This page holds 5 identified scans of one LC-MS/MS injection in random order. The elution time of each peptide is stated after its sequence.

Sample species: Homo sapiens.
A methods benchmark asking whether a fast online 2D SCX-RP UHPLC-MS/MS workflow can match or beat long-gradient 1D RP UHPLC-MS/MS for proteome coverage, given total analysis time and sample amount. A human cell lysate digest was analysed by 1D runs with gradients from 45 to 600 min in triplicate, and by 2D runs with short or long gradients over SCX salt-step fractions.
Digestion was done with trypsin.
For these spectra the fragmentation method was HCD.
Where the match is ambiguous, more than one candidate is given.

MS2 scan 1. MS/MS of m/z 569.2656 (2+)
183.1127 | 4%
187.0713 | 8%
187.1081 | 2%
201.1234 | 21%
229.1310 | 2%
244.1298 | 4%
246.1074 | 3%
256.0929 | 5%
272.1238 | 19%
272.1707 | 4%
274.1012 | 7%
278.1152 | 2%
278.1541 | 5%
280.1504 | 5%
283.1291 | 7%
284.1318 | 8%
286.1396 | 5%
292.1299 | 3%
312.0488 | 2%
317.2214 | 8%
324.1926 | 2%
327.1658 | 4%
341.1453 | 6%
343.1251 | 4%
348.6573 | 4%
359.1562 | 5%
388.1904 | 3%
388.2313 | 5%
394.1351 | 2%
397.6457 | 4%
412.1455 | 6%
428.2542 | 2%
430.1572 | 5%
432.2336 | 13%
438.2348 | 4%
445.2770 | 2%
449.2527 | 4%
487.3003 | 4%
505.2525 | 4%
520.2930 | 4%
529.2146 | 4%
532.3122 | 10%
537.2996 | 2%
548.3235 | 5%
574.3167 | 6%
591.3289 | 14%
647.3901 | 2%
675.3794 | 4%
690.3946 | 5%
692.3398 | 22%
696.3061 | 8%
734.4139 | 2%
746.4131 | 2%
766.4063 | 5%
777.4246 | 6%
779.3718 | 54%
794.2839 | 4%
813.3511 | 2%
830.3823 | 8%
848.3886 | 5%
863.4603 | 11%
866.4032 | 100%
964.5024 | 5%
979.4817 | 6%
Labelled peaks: {"y3 +GIK": 317.2214, "y4 +Q": 445.2770, "y5 +S": 532.3122, "y6 +C(+57.02)": 692.3398, "y7 +S": 779.3718, "y8 +S": 866.4032, "y9 +I": 979.4817, "b2 +(+43.01)-DI": 272.1238, "b3 +S": 359.1562, "y4-17": 428.2542, "y8-18": 848.3886, "b3-18": 341.1453, "a2": 244.1298, "internal-IS-18": 183.1127, "internal-IS": 201.1234}
Putative IDs: {"(+43.01)-DISSC(+57.02)SQGIK": "99%"}
RT (min): 94.6

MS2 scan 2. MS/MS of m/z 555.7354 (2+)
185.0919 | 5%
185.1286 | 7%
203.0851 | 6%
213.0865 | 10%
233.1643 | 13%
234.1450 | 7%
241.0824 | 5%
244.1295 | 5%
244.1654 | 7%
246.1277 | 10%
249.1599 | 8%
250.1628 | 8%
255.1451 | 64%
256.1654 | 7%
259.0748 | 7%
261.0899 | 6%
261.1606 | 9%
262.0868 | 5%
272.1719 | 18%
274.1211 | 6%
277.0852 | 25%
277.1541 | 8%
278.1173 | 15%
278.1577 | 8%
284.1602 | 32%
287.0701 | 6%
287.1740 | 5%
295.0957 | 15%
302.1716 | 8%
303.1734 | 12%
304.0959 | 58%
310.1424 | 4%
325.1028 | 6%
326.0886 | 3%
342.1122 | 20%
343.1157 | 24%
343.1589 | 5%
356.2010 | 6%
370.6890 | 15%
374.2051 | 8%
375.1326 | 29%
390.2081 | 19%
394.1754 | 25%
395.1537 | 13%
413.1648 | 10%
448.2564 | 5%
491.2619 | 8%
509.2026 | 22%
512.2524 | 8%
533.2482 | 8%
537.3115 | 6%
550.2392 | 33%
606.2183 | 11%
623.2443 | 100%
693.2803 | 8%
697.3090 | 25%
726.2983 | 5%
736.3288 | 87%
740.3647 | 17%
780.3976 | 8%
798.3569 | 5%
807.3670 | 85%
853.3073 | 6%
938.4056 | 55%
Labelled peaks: {"y2 +SK": 234.1450, "y3 +C(+57.02)": 394.1754, "y4 +D": 509.2026, "y5 +N": 623.2443, "y6 +I": 736.3288, "y7 +A": 807.3670, "y8 +M": 938.4056, "b2 +(+43.01)-EM": 304.0959, "b3 +A": 375.1326, "y5-17": 606.2183, "internal-AI": 185.1286, "internal-MA": 203.0851, "internal-IND": 343.1589}
Putative IDs: {"(+43.01)-EMAINDC(+57.02)SK": "99%"}
RT (min): 98.0

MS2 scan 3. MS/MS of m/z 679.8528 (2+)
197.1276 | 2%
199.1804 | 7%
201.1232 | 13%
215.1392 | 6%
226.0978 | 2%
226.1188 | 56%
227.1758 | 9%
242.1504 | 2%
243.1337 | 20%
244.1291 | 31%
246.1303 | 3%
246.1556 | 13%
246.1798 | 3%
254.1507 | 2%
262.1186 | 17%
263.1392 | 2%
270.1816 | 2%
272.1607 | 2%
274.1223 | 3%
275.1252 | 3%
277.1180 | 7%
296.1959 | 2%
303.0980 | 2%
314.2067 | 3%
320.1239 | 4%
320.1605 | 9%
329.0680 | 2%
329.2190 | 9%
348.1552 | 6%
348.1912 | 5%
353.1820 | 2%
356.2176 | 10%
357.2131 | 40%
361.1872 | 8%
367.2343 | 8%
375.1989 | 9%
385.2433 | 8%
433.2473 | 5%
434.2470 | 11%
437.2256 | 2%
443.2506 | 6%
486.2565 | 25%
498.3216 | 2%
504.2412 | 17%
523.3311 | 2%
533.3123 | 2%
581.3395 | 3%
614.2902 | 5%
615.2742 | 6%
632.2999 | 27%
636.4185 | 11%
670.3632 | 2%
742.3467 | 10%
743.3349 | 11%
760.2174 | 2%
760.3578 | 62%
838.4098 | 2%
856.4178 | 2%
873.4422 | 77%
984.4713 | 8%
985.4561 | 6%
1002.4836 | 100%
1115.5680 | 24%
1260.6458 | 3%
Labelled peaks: {"y2 +AR": 246.1556, "y3 +E": 375.1989, "y4 +E": 504.2412, "y5 +Q": 632.2999, "y6 +Q": 760.3578, "y7 +I": 873.4422, "y7(2+)": 437.2256, "y8 +E": 1002.4836, "y9 +L": 1115.5680, "b2 +(+43.01)-SL": 244.1291, "b3 +L": 357.2131, "b4 +E": 486.2565, "y5-18": 614.2902, "y5-17": 615.2742, "y6-18": 742.3467, "y6-17": 743.3349, "y7-17": 856.4178, "y8-18": 984.4713, "y8-17": 985.4561, "b2-18": 226.1188, "a3": 329.2190, "internal-LL-28": 199.1804, "internal-LE-28": 215.1392, "internal-LL": 227.1758, "internal-IQ": 242.1504, "internal-LE": 243.1337, "internal-LLE": 356.2176}
Putative IDs: {"(+43.01)-SLLEIQQEEAR": "99%"}
RT (min): 127.9

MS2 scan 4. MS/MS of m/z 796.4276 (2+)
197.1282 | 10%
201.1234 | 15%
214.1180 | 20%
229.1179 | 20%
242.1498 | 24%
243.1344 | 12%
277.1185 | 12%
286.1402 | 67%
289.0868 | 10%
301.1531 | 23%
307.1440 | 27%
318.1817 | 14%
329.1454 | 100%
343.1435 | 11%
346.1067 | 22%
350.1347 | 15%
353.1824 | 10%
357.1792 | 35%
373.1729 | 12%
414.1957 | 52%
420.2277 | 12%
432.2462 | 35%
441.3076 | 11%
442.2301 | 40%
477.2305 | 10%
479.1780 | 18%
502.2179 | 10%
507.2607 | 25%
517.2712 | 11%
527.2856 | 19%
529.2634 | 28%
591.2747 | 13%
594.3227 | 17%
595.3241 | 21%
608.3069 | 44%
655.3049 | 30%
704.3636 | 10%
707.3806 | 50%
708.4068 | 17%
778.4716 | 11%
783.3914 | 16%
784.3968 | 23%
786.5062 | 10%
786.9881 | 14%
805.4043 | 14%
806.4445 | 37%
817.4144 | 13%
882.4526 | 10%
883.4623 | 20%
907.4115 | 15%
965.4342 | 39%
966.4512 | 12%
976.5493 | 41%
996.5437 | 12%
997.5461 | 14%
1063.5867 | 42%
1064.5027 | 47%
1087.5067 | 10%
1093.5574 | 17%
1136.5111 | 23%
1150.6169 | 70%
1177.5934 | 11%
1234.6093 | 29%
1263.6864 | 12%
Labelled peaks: {"y2 +C(+57.02)K": 307.1440, "y3 +L": 420.2277, "y4 +S": 507.2607, "y5 +T": 608.3069, "y6 +V": 707.3806, "y7 +V": 806.4445, "y9 +GL": 976.5493, "y10 +S": 1063.5867, "y11 +S": 1150.6169, "b2 +(+43.01)-GL": 214.1180, "b3 +D": 329.1454, "b4 +L": 442.2301, "b5 +S": 529.2634, "b7-18": 655.3049, "a3": 301.1531, "internal-LS": 201.1234, "internal-LD": 229.1179}
Putative IDs: {"(+43.01)-GLDLSSGLVVTSLC(+57.02)K": "99%"}
RT (min): 154.5

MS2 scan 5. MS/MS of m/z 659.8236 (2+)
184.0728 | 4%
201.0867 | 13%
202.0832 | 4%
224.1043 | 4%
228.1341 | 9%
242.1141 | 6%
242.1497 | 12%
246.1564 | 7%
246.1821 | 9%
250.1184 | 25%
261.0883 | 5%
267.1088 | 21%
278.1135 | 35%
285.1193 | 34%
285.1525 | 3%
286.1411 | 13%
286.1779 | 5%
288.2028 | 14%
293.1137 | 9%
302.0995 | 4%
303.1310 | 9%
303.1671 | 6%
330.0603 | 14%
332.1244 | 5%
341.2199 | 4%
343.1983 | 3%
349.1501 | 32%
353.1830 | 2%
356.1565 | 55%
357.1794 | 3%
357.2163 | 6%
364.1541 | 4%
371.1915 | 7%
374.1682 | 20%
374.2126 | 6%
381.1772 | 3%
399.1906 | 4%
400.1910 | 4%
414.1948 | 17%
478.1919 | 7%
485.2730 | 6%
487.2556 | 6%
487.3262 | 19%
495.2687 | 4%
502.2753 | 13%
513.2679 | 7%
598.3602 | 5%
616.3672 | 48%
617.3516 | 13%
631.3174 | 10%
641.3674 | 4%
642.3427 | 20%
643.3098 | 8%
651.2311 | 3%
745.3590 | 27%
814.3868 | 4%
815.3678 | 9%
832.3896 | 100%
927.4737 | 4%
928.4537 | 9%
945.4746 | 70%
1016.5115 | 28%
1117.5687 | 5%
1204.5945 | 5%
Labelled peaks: {"y2 +AR": 246.1564, "y3 +Q": 374.2126, "y4 +Q": 502.2753, "y5 +E": 631.3174, "y6 +N": 745.3590, "y7 +S": 832.3896, "y8 +L": 945.4746, "y9 +A": 1016.5115, "y10 +T": 1117.5687, "y11 +S": 1204.5945, "b2 +(+43.01)-AS": 202.0832, "b3 +T": 303.1310, "b4 +A": 374.1682, "b5 +L": 487.2556, "y7-18": 814.3868, "y7-17": 815.3678, "y8-18": 927.4737, "y8-17": 928.4537, "b2-18": 184.0728, "b3-18": 285.1193, "b4-18": 356.1565, "internal-TAL": 286.1779}
Putative IDs: {"(+43.01)-ASTALSNEQQAR": "99%"}
RT (min): 94.0